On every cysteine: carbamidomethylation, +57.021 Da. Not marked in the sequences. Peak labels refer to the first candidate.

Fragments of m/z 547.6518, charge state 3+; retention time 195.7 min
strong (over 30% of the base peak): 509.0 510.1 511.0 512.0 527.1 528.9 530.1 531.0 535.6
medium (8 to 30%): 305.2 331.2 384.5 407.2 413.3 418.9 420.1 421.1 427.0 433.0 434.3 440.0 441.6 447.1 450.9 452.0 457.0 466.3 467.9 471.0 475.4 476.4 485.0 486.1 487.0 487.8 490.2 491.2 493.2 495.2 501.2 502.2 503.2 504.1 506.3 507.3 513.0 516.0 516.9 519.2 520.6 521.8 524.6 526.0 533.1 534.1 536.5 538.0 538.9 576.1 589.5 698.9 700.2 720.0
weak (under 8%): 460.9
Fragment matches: 576.1 is b(10)++
Sequence: LQAQVLKLQQRCR
Confidence: strong, 85%
PTMs: only the fixed ones
Calculated mass: 1639.9304 Da
Mass error: +1.9 ppm
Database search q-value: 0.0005
Source protein: Huntingtin-associated protein 1 (HAP1, P54257)
Order not fixed by the main ion series: L1-Q10, R11-R13

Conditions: Species sampled: Homo sapiens. Protease for the digest: trypsin. Fragmentation type: CID. Fragment masses are of low resolution, good to about 0.5 m/z.